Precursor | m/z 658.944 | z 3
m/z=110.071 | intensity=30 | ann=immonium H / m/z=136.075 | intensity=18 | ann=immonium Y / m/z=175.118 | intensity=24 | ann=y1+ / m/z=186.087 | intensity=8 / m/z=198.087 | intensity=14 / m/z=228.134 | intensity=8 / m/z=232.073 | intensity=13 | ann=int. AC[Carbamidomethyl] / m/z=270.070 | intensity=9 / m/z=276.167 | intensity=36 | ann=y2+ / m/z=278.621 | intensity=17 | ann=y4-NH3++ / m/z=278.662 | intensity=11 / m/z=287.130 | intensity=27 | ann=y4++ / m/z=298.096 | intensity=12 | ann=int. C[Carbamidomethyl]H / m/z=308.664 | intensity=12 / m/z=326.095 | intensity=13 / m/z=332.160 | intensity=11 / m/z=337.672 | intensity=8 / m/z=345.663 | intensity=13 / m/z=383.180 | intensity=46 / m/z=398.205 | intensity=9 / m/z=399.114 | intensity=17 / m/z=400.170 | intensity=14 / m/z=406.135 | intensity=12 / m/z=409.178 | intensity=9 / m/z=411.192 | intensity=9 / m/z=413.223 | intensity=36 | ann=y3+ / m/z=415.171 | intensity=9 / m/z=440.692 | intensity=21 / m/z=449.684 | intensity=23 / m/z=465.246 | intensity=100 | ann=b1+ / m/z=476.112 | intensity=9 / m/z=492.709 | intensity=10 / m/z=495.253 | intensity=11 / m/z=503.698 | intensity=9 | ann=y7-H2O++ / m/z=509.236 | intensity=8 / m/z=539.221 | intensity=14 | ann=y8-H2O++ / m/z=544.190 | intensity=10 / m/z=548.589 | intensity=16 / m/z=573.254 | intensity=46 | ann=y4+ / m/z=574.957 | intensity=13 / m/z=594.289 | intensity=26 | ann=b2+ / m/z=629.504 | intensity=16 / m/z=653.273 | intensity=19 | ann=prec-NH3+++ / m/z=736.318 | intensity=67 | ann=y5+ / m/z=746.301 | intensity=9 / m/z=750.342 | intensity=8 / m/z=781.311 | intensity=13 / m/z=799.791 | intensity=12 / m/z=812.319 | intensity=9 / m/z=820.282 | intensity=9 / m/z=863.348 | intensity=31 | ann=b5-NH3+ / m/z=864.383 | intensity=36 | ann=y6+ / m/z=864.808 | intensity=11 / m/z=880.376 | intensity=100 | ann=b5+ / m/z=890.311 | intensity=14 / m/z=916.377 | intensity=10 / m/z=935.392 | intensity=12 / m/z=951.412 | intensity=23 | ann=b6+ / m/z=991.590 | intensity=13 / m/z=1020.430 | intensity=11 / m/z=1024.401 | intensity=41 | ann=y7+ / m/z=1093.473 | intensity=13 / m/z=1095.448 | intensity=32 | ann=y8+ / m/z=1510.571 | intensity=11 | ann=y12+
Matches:
#1 [TMTpro]-C[Carbamidomethyl]ENGDAC[Carbamidomethyl]QYC[Carbamidomethyl]HTR (prob. 0.99)
Formula: C71[13C]7H120N24[15N]2O28S3
Monoisotopic mass: 1973.8103 Da
Explained intensity: 60%
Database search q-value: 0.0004
From protein: RING finger protein unkempt homolog (UNK, Q9C0B0)
Neutral mass: 1973.810 Da

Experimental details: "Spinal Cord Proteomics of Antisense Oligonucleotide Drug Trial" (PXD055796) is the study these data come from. In terms of species, the sample is from Homo sapiens. The sample: run type: fraction series; material: spinal cord tissue; extract: high-pH reversed-phase peptide fraction; fraction: 28. Digestion: trypsin. The peptide ions were fragmented by HCD; the mass spectrometer was Orbitrap Astral.